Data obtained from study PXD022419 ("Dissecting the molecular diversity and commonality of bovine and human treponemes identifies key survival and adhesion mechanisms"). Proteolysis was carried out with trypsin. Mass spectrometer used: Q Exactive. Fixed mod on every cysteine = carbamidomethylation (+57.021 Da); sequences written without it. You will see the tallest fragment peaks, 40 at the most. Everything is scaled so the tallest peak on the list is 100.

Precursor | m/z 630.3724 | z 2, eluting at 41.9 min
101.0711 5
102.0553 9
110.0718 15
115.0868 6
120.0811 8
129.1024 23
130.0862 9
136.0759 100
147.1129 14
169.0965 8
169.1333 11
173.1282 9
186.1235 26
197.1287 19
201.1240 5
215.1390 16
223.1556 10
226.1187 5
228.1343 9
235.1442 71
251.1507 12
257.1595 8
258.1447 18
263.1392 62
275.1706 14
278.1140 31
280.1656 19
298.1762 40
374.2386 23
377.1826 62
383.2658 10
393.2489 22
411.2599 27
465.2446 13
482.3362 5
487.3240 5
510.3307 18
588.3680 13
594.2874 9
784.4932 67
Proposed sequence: VYNVPVTIVQK (confidence 0.99)
Mods: none; Chemical formula: C59H98N14O16; Calculated monoisotopic mass: 1258.7285 Da; Precursor error: +1.4 ppm; Precursor neutral mass: 1258.730 Da; Residues whose order the peaks leave open: V1-Y2, P5-V6
Peak identities: 101.0711 Imm-Q; 129.1024 y(1)-H2O; 130.0862 y(1)-NH3; 136.0759 Imm-Y; 147.1129 y(1); 169.1333 int VP-CO; 173.1282 int VT-CO; 197.1287 int VP; 201.1240 int VT; 215.1390 int TI; 228.1343 int VQ; 235.1442 a(2); 257.1595 y(2)-H2O; 258.1447 y(2)-NH3; 263.1392 b(2); 275.1706 y(2); 278.1140 int YN; 280.1656 int PVT-H2O; 298.1762 int PVT; 374.2386 y(3); 377.1826 b(3); 411.2599 int PVTI; 487.3240 y(4); 510.3307 int PVTIV; 588.3680 y(5); 784.4932 y(7)